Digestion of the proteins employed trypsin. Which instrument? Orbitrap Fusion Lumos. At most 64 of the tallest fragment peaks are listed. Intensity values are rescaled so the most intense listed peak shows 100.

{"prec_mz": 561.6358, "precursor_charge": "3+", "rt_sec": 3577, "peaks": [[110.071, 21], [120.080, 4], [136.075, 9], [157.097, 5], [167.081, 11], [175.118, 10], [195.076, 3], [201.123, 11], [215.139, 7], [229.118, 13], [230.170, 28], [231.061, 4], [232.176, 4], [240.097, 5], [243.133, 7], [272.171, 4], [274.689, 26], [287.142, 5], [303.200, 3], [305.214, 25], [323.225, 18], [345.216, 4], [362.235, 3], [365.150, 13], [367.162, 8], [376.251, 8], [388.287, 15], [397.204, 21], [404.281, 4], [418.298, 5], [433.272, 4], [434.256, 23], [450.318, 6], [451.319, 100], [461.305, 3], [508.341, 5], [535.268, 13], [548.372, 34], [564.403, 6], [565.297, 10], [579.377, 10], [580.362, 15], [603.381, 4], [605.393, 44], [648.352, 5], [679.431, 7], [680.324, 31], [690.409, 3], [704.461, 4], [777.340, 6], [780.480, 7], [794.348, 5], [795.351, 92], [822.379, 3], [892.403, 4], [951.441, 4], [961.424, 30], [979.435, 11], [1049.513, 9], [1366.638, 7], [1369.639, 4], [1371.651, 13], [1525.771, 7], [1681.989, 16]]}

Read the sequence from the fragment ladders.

With m/z 561.6358 and charge 3+, the precursor has a neutral mass of 1681.886 Da.

From the C-terminus, the y series, with water plus one proton (19.018) as its origin:
y1 451.319: +432.301 = K(+304.21)
y2 548.372: +97.053 = P
y3 605.393: +57.021 = G
y4 704.461: +99.068 = V
Difference between MH+ and the last y ion: 978.43 = an unassigned stretch

The b ions, taken from the N-terminus, build up from a proton (1.007):
b1 434.256: +433.249 = E with the terminal +304.21
b2 565.297: +131.041 = M
b3 680.324: +115.027 = D
b4 795.351: +115.027 = D
b5 892.403: +97.052 = P
b6 979.435: +87.032 = S

Calculated mass 1681.884 Da; matched peptide [+304.2071]-EMDDPSVGPK[+304.2071].

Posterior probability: 99%
Assignments: 157.097 [internal VG]; 231.061 [internal DD]; 274.689 [y2²⁺]; 303.200 [y3²⁺]; 305.214 [intact tag]; 434.256 [b1]; 451.319 [y1]; 548.372 [y2]; 565.297 [b2]; 605.393 [y3]; 680.324 [b3]; 704.461 [y4]; 777.340 [b4-H2O]; 795.351 [b4]; 892.403 [b5]; 951.441 [a6]; 961.424 [b6-H2O]; 979.435 [b6]